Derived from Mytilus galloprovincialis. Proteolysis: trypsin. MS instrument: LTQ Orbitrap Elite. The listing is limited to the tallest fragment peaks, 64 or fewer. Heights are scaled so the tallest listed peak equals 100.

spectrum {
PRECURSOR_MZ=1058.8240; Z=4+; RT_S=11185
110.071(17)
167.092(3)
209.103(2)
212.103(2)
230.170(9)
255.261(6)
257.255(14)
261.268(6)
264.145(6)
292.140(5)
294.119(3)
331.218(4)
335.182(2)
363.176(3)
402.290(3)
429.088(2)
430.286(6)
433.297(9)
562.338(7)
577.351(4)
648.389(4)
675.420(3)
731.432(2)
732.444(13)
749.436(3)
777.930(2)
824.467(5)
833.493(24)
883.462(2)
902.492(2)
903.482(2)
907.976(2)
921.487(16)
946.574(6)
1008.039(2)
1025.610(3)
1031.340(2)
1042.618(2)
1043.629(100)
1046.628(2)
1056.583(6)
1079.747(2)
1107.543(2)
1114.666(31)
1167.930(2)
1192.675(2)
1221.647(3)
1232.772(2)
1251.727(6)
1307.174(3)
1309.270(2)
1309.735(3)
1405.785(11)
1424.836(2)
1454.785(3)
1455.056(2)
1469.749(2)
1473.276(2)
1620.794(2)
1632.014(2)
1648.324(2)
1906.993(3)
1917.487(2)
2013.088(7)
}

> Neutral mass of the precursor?
4231.267 Da [(m/z − 1.00728) × 4].

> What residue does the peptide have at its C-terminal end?
K (lysine).

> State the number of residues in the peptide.
It contains 38 residues.

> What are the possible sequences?
(+229.16)-TVFATGN(+0.98)GERPGIANVVVVLTDGNTNPGHAPITGLEGK(+229.16) (very strong, 98%)

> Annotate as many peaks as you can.
433.297 -> y2, 562.338 -> y3, 675.420 -> y4, 732.444 -> y5, 833.493 -> y6, 946.574 -> y7, 1043.629 -> y8, 1114.666 -> y9, 1251.727 -> y10, 1405.785 -> y12, 1906.993 -> y17, 331.218 -> b1, 430.286 -> b2, 577.351 -> b3, 648.389 -> b4, 749.436 -> b5, 921.487 -> b7, 1107.543 -> b9, 907.976 -> b16++, 2013.088 -> b18, 1056.583 -> b19++, 1025.610 -> y8-H2O, 731.432 -> b5-H2O, 903.482 -> b7-H2O, 402.290 -> a2, 209.103 -> int(HA), 212.103 -> int(NP), 292.140 -> int(PGH), 363.176 -> int(PGHA), 110.071 -> H immonium, 230.170 -> cleaved tag

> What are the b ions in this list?
b1, b2, b3, b4, b5, b7, b9, b16, b18 and b19.

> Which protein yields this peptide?
VWFA domain-containing protein (MGAL_10B030114, A0A8B6DTV0), residues 99 to 136; the same sequence is also encoded elsewhere (other genes: 1).

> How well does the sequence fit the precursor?
The calculated m/z comes out at 1058.8233, for an error of +0.6 ppm.